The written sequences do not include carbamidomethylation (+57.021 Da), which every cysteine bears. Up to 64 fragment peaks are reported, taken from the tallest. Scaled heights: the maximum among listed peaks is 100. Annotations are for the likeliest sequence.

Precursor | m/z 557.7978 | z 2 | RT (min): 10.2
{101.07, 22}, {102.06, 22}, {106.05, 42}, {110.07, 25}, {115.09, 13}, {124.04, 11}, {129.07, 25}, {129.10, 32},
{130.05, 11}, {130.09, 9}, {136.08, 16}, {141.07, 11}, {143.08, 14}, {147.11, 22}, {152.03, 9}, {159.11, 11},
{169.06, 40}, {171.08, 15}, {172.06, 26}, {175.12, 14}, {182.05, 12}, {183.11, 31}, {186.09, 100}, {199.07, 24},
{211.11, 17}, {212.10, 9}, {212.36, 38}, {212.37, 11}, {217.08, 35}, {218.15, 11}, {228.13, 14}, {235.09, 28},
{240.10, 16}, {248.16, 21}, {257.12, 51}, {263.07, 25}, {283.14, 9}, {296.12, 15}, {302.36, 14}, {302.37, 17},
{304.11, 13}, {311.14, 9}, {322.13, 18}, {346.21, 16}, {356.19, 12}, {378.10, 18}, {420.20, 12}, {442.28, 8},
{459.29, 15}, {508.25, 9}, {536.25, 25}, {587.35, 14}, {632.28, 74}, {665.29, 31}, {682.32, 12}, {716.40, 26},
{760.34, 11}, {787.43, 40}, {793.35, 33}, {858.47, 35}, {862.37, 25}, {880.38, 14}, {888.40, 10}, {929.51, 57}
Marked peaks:
Imm-Q	101.07
Imm-E	102.06
y1-H2O	129.10
y1-NH3	130.09
y1	147.11
b2-NH3	169.06
b2	186.09
y2	218.15
b3-NH3	240.10
b3	257.12
b4-NH3	311.14
y3	346.21
y4	459.29
y5	587.35
y6	716.40
y7	787.43
y8	858.47
y9	929.51
Interpretation: GQAAAEQIQAK
Match confidence: 0.99
Elemental formula: C46H79N15O17 | Precursor mass error: +2.9 ppm | Intensity explained: 38% | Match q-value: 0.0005 | Order taken from the database: G1-Q2

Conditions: The biological source of the sample is Legionella pneumophila. Protein digestion was performed with trypsin. The measurements used Q Exactive as the mass spectrometer and HCD for fragmentation.